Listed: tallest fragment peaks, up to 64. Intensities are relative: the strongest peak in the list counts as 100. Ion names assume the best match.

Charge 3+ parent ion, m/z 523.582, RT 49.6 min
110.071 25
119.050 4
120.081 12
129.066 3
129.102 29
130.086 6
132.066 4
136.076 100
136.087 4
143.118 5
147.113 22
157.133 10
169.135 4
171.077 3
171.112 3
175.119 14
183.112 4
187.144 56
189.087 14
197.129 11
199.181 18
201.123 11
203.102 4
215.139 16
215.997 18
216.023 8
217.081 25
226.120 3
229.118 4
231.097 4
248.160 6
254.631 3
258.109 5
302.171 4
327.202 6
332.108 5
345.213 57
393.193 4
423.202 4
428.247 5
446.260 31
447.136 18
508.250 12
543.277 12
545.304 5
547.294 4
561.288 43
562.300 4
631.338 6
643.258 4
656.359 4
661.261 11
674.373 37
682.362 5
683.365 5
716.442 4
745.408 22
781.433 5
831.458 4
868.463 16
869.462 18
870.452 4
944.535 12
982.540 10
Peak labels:
136.076: Y immonium
345.213: y3+
187.144: a2+
561.288: y5+
674.373: y6+
446.260: y4+
129.102: y1-H2O+
217.081: internal SE
147.113: y1+
745.408: y7+
447.136: internal SEDD
215.139: b2+
189.087: internal SE-CO
543.277: y5-H2O+
661.261: b6+
201.123: internal LS
197.129: b2-H2O+
130.086: y1-NH3+
327.202: y3-H2O+
248.160: y2+
428.247: y4-H2O+
332.108: internal SED
229.118: internal ID
643.258: b6-H2O+
656.359: y6-H2O+
183.112: internal LS-H2O
302.171: b3+
Sequence: TLSEDDYAIDTPTK (prob. 0.99)
Theoretical neutral mass: 1567.7253 Da
Backbone bonds with an ion: 10 of 13
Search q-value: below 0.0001
Protein match: Protein translocase subunit SecA (secA, Q8DSF0)
Location: 244-257
Measured neutral mass: 1567.724 Da
Order not fixed by the main ion series: T1-L2, E4-D6
Probable co-eluting peptide: ILTEQLSVHQIER, 3+, precursor 522.63. Ions: y1+ 175.119, y4+ 545.304, y5+ 682.362, y6+ 781.433, y7+ 868.463

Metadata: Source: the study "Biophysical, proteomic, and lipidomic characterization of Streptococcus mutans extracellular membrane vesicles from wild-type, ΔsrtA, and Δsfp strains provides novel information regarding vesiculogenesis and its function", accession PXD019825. This one is from Streptococcus mutans serotype C. Sample details: material: cytoplasmic membrane; medium: Terleckyj defined medium; genotype: srtA deletion. The protein sample was treated with trypsin for digestion. MS used: Q Exactive HF.